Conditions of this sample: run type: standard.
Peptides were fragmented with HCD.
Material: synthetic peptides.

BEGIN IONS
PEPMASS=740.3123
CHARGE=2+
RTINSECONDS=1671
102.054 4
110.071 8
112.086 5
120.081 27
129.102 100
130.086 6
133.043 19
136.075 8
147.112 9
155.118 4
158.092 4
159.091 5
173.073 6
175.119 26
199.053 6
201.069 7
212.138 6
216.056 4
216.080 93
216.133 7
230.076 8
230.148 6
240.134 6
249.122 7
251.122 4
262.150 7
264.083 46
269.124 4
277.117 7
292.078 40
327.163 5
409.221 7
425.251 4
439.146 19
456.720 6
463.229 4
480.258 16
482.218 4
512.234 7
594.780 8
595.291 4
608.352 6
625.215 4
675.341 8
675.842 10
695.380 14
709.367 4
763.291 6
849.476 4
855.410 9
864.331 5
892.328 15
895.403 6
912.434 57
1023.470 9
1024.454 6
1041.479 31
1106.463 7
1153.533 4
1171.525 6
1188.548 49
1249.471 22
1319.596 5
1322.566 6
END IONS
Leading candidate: C(cam)MFEGC(cam)SKAFSR - 0.99
Mods: carbamidomethylation on C1 and carbamidomethylation on C6
Chemical formula: C61H94N18O19S3
Monoisotopic mass: 1478.6105 Da
Precursor mass error: -0.3 ppm
Bond coverage: 11 of 11
Measured neutral mass: 1478.610 Da
Stretches of unproven order: none
Ion assignments: 102.054 [imm. E], 112.086 [imm. R-NH3], 120.081 [imm. F], 133.043 [a1], 158.092 [y1-NH3], 175.119 [y1], 216.133 [internal SK], 249.122 [internal FE-CO], 262.150 [y2], 264.083 [a2], 277.117 [internal FE], 292.078 [b2], 409.221 [y3], 439.146 [b3], 456.720 [y8^2+], 463.229 [y4-NH3], 480.258 [y4], 512.234 [y9-H2O^2+], 594.780 [y10^2+], 608.352 [y5], 625.215 [b5], 695.380 [y6], 855.410 [y7], 895.403 [y8-NH3], 912.434 [y8], 1023.470 [y9-H2O], 1024.454 [y9-NH3], 1041.479 [y9], 1171.525 [y10-NH3], 1188.548 [y10], 1319.596 [y11]